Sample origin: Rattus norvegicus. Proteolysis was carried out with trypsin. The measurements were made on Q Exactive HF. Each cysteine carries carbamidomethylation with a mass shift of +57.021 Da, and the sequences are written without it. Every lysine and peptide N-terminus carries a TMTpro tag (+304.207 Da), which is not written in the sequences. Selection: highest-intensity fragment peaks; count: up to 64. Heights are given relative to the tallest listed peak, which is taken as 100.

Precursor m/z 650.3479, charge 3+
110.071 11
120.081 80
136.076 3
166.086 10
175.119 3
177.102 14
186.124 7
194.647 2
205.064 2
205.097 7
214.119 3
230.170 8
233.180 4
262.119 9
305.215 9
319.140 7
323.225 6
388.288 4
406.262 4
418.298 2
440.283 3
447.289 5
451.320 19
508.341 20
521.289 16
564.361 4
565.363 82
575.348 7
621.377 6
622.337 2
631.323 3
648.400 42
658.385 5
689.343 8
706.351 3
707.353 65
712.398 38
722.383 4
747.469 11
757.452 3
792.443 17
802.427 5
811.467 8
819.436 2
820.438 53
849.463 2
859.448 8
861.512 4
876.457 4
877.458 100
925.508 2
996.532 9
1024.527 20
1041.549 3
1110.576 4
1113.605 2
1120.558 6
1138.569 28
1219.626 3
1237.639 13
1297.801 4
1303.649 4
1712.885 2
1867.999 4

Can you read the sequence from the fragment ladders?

Precursor (3+) at m/z 650.3479: neutral mass 1948.022 Da.

Reading from the C-terminal end, the y series starts at water plus a proton (19.018):
y1 451.320: +432.302 = K(+304.21)
y2 508.341: +57.021 = G
y3 565.363: +57.022 = G
y4 712.398: +147.035 = M(+15.99)
y5 811.467: +99.069 = V
y6 925.508: +114.041 = N
Beyond the last y ion, up to the whole peptide (MH+): 1023.52 = an unassigned stretch

The b ions, taken from the N-terminus, build up from a proton (1.007):
b1 406.262: +405.255 = T with the terminal +304.21
b2 521.289: +115.027 = D
b 707.353: +186.064 = a gap (could be W, or A + D, or E + G, in either order)
b 820.438: +113.085 = L/I
b 877.458: +57.020 = G
b 1024.527: +147.069 = F
b 1138.569: +114.042 = N
b 1237.639: +99.070 = V

Result: TD<186.064>LGFNVM[+15.9949]GGK, incomplete where a mass is shown. Leu and Ile weigh the same, so both are written L.

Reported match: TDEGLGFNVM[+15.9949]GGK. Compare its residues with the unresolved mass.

EG weighs 186.064, for the gap of 186.064.
The peptide's calculated mass is 1948.022 Da.

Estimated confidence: 99%
Explained peaks:
120.081,Imm-F
177.102,int. GF-28
186.124,int. NV-28
205.064,int. M[+15.9949]G
205.097,int. GF
214.119,int. NV
262.119,int. FN
305.215,intact tag
319.140,int. GFN
406.262,b1
451.320,y1
508.341,y2
521.289,b2
565.363,y3
622.337,a3
648.400,y4-64
689.343,b4-18
707.353,b4
712.398,y4
747.469,y5-64
792.443,a5
802.427,b5-18
811.467,y5
820.438,b5
849.463,a6
859.448,b6-18
861.512,y6-64
877.458,b6
925.508,y6
996.532,a7
1024.527,b7
1110.576,a8
1120.558,b8-18
1138.569,b8
1219.626,b9-18
1237.639,b9